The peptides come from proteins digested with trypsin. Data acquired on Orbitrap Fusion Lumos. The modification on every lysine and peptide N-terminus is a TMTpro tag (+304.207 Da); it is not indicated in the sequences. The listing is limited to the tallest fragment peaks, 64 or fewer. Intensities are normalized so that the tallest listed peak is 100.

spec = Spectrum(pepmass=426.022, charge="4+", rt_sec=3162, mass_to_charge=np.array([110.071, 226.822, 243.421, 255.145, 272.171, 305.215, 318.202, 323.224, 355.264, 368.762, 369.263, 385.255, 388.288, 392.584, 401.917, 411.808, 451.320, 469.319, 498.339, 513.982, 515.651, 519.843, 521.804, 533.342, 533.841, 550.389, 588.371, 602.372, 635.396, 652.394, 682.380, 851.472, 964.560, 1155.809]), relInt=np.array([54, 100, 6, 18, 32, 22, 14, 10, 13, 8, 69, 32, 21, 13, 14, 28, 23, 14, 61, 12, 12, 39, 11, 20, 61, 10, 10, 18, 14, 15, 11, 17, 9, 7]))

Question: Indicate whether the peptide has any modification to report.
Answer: None.

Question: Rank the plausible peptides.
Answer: KISEHLLPR
Match confidence: near certain, 99%

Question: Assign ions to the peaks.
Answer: 272.171 -> y2; 385.255 -> y3; 498.339 -> y4; 635.396 -> y5; 318.202 -> y5++; 851.472 -> y7; 964.560 -> y8; 369.263 -> b1++; 469.319 -> b3++; 533.841 -> b4++; 602.372 -> b5++; 401.917 -> b5+++; 255.145 -> y2-NH3; 110.071 -> H immonium; 305.215 -> intact tag

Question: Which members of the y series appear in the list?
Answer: y2, y3, y4, y5, y7 and y8.